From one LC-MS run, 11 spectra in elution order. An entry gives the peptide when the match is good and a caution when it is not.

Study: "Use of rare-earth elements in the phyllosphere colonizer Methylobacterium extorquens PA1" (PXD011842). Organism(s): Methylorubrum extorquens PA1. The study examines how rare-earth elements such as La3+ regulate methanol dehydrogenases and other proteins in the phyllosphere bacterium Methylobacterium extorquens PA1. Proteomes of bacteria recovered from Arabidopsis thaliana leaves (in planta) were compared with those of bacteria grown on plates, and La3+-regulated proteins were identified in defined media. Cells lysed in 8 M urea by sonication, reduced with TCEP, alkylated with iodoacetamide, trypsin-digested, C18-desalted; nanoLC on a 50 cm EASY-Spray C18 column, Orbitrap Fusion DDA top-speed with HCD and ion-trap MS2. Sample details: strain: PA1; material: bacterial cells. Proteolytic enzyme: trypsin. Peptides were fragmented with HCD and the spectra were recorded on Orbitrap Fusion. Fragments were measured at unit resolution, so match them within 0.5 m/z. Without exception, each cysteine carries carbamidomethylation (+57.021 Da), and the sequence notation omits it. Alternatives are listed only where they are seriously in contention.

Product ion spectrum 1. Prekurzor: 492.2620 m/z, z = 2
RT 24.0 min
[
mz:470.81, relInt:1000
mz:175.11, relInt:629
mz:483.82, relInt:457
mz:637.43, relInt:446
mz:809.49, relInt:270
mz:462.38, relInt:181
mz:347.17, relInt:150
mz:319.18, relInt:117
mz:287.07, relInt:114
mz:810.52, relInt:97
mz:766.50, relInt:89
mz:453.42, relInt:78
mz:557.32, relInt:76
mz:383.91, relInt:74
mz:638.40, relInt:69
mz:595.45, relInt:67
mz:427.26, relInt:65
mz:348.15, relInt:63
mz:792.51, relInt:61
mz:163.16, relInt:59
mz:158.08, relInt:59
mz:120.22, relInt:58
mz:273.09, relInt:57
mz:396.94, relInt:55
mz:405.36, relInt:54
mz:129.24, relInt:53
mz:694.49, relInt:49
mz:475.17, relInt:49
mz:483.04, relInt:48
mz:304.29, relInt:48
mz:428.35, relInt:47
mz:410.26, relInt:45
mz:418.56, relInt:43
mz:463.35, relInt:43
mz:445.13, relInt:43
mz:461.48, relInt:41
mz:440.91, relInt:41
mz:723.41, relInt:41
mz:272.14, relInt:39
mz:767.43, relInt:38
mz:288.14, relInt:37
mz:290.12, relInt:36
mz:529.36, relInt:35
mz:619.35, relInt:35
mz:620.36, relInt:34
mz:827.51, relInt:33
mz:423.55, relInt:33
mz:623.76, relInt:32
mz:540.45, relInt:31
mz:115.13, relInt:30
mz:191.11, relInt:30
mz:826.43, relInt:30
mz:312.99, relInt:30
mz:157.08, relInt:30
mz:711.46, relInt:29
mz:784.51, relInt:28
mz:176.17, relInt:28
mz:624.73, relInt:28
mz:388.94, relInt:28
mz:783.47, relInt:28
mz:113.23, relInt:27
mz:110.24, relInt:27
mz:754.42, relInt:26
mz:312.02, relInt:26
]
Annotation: [(157.08, "y1-H2O"), (158.08, "y1-NH3"), (163.16, "a1"), (175.11, "y1"), (191.11, "b1"), (272.14, "y2-H2O"), (273.09, "y2-NH3"), (290.12, "y2"), (319.18, "a2"), (347.17, "b2"), (529.36, "a4"), (557.32, "b4"), (619.35, "y5-H2O"), (637.43, "y5"), (638.40, "y5 13C"), (694.49, "b5"), (809.49, "b6"), (810.52, "b6 13C")]
Top hit: (+43.01)-FRPLHDR
Posterior probability: 85%
Elemental formula: C43H66N16O11
Monoisotopic mass: 982.5097 Da
Matched intensity: 39%

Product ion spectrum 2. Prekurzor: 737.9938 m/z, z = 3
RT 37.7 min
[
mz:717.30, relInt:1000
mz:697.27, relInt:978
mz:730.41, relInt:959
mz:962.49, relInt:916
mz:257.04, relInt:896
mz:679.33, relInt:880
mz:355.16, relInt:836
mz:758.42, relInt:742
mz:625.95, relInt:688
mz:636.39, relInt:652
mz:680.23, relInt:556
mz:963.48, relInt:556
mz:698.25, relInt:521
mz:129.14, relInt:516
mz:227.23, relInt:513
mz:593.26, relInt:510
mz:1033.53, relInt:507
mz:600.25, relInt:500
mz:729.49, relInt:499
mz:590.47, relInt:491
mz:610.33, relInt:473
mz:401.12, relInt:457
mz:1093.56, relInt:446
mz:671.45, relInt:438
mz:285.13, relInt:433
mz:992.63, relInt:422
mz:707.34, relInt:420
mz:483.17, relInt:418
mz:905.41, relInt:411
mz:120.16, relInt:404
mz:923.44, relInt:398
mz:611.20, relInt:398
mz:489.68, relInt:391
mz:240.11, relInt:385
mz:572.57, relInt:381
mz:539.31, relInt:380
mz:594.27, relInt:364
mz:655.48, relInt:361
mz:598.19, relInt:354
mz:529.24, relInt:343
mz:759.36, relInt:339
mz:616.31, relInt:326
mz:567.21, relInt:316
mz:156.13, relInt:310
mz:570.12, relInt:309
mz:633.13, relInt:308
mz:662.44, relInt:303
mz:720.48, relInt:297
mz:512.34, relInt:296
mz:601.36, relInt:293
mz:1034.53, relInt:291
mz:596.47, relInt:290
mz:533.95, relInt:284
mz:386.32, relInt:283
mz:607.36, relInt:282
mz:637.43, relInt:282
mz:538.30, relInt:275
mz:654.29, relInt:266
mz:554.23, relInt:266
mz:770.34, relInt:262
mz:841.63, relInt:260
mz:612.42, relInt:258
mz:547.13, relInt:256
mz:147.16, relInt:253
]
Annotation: [(120.16, "F immonium"), (156.13, "y1"), (401.12, "y4"), (512.34, "y5-NH3"), (529.24, "y5"), (539.31, "b4"), (590.47, "b10²⁺"), (600.25, "y6"), (610.33, "b5"), (625.95, "b11²⁺"), (654.29, "b12²⁺ or y7-NH3"), (671.45, "y7"), (697.27, "b6"), (698.25, "b6 13C"), (758.42, "y8"), (759.36, "y8 13C"), (905.41, "y9"), (923.44, "b8"), (962.49, "y10"), (963.48, "y10 13C"), (1033.53, "y11"), (1034.53, "y11 13C")]
Top hit: (+43.01)-HQTEASPEQQAGFSAAQTSGH
Posterior probability: 75%

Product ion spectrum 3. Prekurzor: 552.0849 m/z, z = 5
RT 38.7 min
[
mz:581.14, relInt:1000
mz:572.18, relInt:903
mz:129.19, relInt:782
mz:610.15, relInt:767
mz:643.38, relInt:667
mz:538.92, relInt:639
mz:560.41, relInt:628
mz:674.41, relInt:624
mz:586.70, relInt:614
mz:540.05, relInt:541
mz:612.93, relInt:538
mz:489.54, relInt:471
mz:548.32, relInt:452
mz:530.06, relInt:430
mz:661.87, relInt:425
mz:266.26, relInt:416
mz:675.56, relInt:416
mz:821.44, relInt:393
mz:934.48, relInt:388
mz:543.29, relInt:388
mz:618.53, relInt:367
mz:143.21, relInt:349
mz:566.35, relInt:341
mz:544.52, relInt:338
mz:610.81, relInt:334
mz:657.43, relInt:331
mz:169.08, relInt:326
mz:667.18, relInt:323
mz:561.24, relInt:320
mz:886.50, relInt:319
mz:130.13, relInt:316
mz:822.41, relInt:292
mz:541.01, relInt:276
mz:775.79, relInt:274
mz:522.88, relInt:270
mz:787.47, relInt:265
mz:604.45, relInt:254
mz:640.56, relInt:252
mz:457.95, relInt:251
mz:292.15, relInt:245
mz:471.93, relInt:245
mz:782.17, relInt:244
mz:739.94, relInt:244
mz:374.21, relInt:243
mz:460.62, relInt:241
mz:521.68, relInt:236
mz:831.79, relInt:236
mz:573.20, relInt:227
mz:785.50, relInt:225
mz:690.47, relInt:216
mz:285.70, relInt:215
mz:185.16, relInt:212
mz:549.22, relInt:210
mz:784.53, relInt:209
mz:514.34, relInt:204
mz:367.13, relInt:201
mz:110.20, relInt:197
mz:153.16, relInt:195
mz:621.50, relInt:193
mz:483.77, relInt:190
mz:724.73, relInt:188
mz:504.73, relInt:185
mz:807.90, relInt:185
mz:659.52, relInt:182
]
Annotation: none made
Top hit: no peptide assigned

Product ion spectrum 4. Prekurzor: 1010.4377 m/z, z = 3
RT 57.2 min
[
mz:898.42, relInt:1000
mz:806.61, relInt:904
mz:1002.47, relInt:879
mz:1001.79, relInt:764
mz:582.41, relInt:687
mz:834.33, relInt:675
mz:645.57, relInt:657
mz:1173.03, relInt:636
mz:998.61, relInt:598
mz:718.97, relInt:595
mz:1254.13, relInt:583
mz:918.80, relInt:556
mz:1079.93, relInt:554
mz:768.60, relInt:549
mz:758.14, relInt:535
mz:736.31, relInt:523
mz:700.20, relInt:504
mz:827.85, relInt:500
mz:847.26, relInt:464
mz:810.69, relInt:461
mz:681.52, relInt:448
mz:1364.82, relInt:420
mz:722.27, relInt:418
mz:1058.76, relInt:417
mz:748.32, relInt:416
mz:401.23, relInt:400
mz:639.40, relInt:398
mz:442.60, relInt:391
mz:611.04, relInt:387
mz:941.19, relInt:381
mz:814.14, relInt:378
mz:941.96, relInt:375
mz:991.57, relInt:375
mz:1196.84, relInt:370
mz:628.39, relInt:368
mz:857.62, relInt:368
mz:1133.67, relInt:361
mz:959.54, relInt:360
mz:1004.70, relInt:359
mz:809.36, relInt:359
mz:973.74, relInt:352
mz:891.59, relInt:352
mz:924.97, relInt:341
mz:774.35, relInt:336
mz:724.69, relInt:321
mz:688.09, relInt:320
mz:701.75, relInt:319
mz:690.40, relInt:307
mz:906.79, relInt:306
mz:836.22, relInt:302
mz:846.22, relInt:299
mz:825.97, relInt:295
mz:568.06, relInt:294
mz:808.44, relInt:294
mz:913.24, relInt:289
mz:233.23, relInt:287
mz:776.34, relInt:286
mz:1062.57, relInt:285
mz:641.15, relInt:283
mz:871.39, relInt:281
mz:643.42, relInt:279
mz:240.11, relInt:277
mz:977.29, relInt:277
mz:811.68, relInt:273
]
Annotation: none made
Top hit: none found

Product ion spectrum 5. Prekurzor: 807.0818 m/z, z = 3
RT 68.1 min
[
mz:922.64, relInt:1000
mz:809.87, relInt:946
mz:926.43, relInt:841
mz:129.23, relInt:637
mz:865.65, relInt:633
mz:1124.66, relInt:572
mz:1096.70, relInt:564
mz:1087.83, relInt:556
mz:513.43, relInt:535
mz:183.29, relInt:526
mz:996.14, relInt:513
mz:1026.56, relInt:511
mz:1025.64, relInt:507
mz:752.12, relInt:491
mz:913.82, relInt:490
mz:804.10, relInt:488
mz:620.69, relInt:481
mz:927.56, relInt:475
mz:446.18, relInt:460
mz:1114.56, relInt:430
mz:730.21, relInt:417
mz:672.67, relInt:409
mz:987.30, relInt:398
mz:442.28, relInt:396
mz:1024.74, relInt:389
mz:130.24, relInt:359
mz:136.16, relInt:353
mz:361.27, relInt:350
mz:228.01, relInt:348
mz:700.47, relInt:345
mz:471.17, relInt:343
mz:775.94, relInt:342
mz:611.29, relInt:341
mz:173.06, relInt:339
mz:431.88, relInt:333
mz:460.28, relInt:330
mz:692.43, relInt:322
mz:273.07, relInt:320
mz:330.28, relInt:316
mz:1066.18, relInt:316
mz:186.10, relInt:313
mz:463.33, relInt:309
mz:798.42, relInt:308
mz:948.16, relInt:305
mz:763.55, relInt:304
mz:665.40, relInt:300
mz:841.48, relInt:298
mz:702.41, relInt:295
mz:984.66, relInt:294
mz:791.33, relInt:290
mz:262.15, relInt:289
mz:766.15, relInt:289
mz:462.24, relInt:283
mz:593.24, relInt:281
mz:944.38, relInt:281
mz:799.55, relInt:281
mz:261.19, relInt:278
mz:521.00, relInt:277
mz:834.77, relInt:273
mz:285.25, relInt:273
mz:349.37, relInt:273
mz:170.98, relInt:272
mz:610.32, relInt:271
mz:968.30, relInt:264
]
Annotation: [(129.23, "b2 or y1-H2O"), (136.16, "Y immonium"), (228.01, "b3"), (262.15, "y2"), (285.25, "b4"), (361.27, "y3"), (460.28, "y4"), (766.15, "y14²⁺"), (809.87, "y15²⁺"), (922.64, "y17²⁺"), (926.43, "y8"), (927.56, "y8 13C"), (996.14, "y18²⁺"), (1024.74, "y19²⁺"), (1025.64, "y9"), (1096.70, "y21²⁺"), (1124.66, "y10")]
Top hit: AGVGSGFIISADGYVVTNNHVVDK
Posterior probability: 60%
Alternatives: GAVGSGFIISADGYVVTNNHVVDK (30%)

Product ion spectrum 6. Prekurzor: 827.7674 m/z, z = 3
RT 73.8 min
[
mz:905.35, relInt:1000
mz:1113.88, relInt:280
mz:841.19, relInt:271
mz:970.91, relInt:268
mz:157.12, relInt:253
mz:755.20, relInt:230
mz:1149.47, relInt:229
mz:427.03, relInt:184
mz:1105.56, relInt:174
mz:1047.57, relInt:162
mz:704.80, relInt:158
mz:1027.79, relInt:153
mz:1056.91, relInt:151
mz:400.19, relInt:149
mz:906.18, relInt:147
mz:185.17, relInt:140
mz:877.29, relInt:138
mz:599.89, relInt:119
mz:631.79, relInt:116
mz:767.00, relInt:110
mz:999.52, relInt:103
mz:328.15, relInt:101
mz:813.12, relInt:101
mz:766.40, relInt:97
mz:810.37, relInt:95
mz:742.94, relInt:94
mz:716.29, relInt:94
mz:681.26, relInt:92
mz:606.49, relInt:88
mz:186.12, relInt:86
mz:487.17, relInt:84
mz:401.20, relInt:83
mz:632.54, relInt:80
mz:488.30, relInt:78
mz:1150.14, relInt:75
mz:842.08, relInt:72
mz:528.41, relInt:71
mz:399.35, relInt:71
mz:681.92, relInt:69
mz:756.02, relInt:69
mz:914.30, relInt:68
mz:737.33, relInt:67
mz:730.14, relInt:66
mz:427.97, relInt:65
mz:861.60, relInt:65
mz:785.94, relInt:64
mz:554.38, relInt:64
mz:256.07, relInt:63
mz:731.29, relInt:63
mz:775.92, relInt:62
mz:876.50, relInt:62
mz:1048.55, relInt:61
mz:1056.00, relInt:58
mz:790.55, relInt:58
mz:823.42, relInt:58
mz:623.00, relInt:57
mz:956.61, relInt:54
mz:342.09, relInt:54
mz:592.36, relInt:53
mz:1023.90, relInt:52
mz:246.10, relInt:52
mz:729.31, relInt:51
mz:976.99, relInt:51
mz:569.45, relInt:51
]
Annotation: [(157.12, "a2 or y1-H2O"), (185.17, "b2"), (246.10, "y2"), (256.07, "b3"), (400.19, "a5"), (569.45, "y5"), (631.79, "y11²⁺"), (681.26, "y12²⁺"), (716.29, "y6"), (730.14, "b8"), (742.94, "y21³⁺"), (755.20, "y13²⁺"), (766.40, "y22³⁺"), (841.19, "y15²⁺"), (876.50, "y16²⁺"), (905.35, "y17²⁺"), (970.91, "y18²⁺"), (1027.79, "y19²⁺"), (1056.00, "y20²⁺"), (1113.88, "y21²⁺"), (1149.47, "y22²⁺")]
Top hit: ALAN(+0.98)GNMGAGDFVRPGHVFPLIAR
Posterior probability: 35%

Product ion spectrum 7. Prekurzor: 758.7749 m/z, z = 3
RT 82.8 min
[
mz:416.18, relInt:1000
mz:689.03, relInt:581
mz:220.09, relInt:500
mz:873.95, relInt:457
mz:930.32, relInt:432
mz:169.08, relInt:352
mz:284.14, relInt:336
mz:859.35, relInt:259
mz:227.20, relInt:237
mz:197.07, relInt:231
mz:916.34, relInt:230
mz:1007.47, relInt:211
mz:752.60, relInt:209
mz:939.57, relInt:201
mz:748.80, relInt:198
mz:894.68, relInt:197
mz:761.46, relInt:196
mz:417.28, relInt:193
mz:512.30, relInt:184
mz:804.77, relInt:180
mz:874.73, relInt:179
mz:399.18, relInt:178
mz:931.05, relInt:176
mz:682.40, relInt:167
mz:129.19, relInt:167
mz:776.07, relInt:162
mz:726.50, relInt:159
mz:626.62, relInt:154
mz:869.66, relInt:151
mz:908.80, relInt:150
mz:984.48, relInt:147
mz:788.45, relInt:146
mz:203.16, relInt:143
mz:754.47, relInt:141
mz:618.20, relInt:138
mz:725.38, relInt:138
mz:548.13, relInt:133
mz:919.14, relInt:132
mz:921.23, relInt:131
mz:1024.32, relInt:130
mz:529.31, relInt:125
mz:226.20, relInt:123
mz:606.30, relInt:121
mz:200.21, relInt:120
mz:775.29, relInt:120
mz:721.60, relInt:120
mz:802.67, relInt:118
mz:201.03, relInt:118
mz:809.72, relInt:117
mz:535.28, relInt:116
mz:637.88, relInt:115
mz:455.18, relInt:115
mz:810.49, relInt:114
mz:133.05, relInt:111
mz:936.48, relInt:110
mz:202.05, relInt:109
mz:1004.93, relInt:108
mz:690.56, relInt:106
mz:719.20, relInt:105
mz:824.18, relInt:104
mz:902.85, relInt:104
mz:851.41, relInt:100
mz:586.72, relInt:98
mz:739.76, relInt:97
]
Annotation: none made
Top hit: unknown

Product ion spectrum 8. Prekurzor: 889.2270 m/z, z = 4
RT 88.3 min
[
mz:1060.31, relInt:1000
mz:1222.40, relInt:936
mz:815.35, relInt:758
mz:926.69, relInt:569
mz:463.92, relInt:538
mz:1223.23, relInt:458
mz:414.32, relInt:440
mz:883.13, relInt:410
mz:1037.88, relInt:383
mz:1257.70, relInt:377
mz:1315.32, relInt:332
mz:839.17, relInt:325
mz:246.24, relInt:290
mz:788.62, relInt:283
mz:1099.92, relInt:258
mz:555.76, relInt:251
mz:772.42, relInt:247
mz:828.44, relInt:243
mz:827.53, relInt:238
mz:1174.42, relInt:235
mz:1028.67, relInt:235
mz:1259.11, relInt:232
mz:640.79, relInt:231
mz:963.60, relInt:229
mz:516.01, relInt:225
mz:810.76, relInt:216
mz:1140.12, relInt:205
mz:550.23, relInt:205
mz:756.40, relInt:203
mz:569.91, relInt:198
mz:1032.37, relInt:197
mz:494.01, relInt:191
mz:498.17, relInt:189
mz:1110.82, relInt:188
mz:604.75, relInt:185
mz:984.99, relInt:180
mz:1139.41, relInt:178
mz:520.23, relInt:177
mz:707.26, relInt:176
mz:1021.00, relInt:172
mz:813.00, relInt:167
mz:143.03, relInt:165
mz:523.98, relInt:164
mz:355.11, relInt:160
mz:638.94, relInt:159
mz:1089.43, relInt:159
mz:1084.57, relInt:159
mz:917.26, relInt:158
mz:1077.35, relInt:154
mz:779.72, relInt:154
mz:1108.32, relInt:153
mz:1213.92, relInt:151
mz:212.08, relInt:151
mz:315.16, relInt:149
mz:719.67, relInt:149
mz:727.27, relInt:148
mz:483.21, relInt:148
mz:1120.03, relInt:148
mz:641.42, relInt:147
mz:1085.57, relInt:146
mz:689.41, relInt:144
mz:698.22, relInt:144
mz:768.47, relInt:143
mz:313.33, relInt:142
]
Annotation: [(246.24, "y2"), (414.32, "b8²⁺"), (463.92, "b9²⁺"), (516.01, "y9²⁺"), (604.75, "b12²⁺"), (689.41, "y6"), (707.26, "y18³⁺"), (756.40, "b7"), (788.62, "y7"), (815.35, "y21³⁺"), (827.53, "b8"), (839.17, "y22³⁺"), (926.69, "b9"), (1037.88, "y28³⁺"), (1060.31, "y18²⁺"), (1110.82, "b11"), (1222.40, "y21²⁺"), (1257.70, "y22²⁺")]
Top hit: HGFTSLLAVIAPNLPCKPNTLMFNKVTINDAR isolated at M+1
Posterior probability: 75%

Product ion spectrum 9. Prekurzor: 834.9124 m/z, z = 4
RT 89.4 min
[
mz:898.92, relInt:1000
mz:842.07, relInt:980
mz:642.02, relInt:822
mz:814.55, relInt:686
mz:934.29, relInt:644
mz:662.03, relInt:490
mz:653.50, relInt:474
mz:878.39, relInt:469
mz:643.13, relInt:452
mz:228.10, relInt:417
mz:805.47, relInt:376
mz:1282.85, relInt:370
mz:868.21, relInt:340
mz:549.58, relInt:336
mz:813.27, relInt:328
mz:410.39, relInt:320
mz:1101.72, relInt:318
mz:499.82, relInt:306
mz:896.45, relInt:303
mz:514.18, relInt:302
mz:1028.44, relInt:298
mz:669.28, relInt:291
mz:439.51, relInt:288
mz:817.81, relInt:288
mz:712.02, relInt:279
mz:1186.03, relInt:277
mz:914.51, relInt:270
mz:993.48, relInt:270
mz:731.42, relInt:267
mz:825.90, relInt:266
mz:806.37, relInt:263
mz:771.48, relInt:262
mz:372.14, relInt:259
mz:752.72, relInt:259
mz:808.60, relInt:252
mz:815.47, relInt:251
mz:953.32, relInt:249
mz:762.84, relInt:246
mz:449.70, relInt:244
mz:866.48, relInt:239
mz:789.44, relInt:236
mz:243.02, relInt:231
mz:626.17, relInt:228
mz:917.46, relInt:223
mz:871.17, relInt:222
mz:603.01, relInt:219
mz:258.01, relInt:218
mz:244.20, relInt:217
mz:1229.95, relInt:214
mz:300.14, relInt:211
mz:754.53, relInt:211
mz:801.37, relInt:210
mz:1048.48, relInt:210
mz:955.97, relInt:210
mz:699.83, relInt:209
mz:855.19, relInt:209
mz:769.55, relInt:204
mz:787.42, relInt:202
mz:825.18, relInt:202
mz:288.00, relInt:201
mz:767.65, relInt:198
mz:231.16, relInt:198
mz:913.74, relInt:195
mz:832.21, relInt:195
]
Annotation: [(372.14, "y3"), (642.02, "y11²⁺"), (731.42, "b6-H2O"), (771.48, "b13²⁺"), (801.37, "y6"), (813.27, "y14²⁺"), (814.55, "y22³⁺"), (842.07, "y15²⁺"), (878.39, "b7-H2O"), (896.45, "b7"), (898.92, "y16²⁺"), (914.51, "y7"), (934.29, "y17²⁺"), (993.48, "b8"), (1028.44, "b18²⁺"), (1282.85, "y11")]
Top hit: M(+15.99)YIHTSFPNN(+0.98)TFALGLDDPGTILWQDKPK
Posterior probability: 50%
Alternatives: M(+15.99)YIHTSFPN(+0.98)NTFALGLDDPGTILWQDKPK (40%)
Taxon: Methylorubrum extorquens

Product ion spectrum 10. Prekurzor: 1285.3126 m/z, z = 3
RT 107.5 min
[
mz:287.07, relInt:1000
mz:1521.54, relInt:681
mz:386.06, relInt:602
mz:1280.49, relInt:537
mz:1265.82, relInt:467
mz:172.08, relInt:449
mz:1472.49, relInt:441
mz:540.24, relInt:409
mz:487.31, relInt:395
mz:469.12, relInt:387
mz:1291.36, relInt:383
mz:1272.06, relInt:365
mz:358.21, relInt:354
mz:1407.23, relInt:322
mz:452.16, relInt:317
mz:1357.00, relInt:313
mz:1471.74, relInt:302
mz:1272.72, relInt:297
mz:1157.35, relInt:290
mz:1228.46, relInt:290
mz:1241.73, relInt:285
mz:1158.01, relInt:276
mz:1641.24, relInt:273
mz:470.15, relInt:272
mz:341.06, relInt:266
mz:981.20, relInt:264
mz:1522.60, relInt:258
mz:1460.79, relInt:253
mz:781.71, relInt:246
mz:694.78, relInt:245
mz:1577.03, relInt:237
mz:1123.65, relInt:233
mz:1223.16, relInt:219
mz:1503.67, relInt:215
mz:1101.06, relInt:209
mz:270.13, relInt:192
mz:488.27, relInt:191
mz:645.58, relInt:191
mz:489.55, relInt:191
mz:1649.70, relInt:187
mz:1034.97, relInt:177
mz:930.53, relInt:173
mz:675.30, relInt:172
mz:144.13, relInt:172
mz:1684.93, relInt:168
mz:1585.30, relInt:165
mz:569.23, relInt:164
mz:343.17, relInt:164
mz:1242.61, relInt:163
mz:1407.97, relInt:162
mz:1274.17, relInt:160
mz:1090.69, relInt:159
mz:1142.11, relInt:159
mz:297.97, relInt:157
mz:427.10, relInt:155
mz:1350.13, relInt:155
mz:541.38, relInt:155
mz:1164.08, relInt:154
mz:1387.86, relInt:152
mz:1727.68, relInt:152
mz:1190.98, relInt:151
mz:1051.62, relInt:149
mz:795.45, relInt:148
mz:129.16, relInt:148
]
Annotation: [(129.16, "y1-H2O"), (144.13, "a1 or b2²⁺"), (172.08, "b1"), (270.13, "b2-NH3"), (287.07, "b2"), (358.21, "a3"), (386.06, "b3"), (469.12, "b4-H2O"), (487.31, "b4"), (540.24, "b5-H2O"), (541.38, "b5-H2O 13C"), (645.58, "y11²⁺"), (781.71, "y15²⁺"), (1228.46, "y34³⁺"), (1272.72, "y11-NH3"), (1274.17, "b24-H2O²⁺"), (1460.79, "y14"), (1471.74, "y27²⁺"), (1585.30, "y29²⁺")]
Top hit: (+43.01)-QDVTAQQVETMVETYKGVIETGGGTIEKIESWGVK
Posterior probability: 40%

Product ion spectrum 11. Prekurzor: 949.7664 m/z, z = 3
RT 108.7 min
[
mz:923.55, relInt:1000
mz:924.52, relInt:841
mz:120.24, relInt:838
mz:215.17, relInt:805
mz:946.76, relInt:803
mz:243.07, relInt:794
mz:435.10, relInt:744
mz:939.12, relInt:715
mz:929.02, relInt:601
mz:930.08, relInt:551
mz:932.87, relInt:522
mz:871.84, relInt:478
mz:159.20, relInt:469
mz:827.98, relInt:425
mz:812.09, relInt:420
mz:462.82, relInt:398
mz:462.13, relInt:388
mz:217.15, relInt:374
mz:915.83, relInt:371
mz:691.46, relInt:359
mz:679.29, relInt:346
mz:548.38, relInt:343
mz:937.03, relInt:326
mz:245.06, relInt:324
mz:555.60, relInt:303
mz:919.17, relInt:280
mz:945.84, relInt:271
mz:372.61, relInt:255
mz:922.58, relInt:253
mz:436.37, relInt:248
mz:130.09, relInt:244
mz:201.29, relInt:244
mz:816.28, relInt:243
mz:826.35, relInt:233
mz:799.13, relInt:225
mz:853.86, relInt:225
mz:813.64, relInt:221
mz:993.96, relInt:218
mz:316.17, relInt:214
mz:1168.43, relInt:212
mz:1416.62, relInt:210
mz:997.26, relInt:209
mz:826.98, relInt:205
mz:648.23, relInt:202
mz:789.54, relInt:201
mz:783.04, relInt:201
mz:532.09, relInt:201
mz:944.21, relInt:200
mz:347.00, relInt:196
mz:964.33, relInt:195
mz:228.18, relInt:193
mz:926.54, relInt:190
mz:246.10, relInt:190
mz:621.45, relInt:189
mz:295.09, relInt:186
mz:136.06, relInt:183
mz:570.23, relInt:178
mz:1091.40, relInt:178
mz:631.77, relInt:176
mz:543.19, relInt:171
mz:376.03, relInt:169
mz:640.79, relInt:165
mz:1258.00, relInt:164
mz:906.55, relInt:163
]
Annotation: [(120.24, "F immonium"), (136.06, "Y immonium"), (159.20, "W immonium"), (215.17, "a2"), (243.07, "b2"), (435.10, "y3"), (462.13, "y7²⁺"), (548.38, "y4"), (679.29, "y5"), (826.35, "y6"), (923.55, "y7")]
Top hit: ELFFMGIN(+0.98)HICMDWEPFMLPYR
Posterior probability: 70%